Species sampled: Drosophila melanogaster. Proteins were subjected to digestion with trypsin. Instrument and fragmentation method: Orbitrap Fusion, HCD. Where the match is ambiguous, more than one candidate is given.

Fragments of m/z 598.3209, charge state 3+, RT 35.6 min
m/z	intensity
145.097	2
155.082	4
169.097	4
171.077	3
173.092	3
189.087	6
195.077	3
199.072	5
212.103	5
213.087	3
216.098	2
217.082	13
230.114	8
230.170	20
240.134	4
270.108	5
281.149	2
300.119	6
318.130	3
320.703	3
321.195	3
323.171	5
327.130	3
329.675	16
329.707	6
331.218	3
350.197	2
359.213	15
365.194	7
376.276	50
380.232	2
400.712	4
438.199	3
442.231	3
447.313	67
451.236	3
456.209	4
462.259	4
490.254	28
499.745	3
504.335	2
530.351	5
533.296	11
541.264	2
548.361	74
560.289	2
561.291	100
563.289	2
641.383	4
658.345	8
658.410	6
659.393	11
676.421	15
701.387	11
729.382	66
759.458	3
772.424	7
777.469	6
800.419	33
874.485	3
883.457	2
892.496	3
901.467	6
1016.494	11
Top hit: (+229.16)-EMAPAATDTQTAK(+229.16)
Est. probability: 99%
Formula: C70[13C]8H131N17[15N]2O26S; Calculated monoisotopic mass: 1791.9442 Da; Protein: NADP-retinol dehydrogenase (CG30491;CG30495, Q7JUS1); Residues: 301-313; Protein's organism: Drosophila melanogaster; Observed mass: 1791.941 Da
Fragment matches: 561.291: b(3), 548.361: y(3), 447.313: y(2), 729.382: b(5), 376.276: y(1), 800.419: b(6), 490.254: b(2), 230.170: tag ion, 676.421: y(4), 359.213: b(1), 217.082: internal-TD, 659.393: y(4)-NH3, 701.387: a(5), 1016.494: b(8), 533.296: a(3), 230.114: internal-TQ, 658.345: b(4), 772.424: a(6), 777.469: y(5), 300.119: internal-TDT-H2O, 329.707: y(4)-H2O^2+, 901.467: b(7), 189.087: internal-TD-CO, 658.410: y(4)-H2O, 199.072: internal-TD-H2O, 530.351: y(3)-H2O, 212.103: internal-TQ-H2O, 462.259: a(2), 240.134: internal-APA, 169.097: internal-AP, 155.082: internal-AT-H2O, 456.209: internal-PAATD, 892.496: y(6), 331.218: a(1), 173.092: internal-AT, 318.130: internal-TDT, 759.458: y(5)-H2O, 874.485: y(6)-H2O, 145.097: internal-AT-CO, 380.232: y(5)-H2O^2+, 883.457: b(7)-H2O